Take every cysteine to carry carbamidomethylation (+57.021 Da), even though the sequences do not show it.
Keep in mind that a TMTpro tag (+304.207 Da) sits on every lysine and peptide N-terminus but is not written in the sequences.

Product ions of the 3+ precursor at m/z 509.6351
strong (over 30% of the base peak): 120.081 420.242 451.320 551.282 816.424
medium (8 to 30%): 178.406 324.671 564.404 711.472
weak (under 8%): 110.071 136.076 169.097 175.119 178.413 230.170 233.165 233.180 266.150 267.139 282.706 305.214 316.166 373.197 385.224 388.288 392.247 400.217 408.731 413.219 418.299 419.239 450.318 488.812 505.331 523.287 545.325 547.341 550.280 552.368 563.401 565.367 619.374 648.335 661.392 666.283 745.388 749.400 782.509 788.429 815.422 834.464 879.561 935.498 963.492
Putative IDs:
- DMPPAFIK: 99%
Mods: only the fixed ones | Monoisotopic mass: 1525.8824 Da | Bonds covered: 7 of 7 | Protein's organism: Homo sapiens | Neutral mass: 1525.883 Da | Stretches of unproven order: none
Fragment matches:
m/z 551.282: b2
m/z 451.320: y1
m/z 120.081: imm(F)
m/z 420.242: b1
m/z 816.424: b5
m/z 564.404: y2
m/z 711.472: y3
m/z 788.429: a5
m/z 963.492: b6
m/z 782.509: y4
m/z 523.287: a2
m/z 648.335: b3
m/z 879.561: y5
m/z 935.498: a6
m/z 266.150: internal-PPA
m/z 305.214: whole tag
m/z 392.247: a1
m/z 488.812: y6²⁺
m/z 282.706: y2²⁺
m/z 316.166: internal-PAF
m/z 413.219: internal-PPAF
m/z 169.097: internal-PA
m/z 745.388: b4

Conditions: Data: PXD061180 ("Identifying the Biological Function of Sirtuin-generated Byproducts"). Sample organism: Homo sapiens. Sample conditions: strain: HCT116; material: cell lysate; extract: soluble fraction after 48-58 °C heat gradient; multiplexed treatments: water control, O-acetyl-ADP-ribose, ADP-ribose, nicotinamide, NAD, AMP (1 mM each). Enzyme: trypsin. Mass spectrometer Orbitrap Fusion Lumos, fragmentation HCD.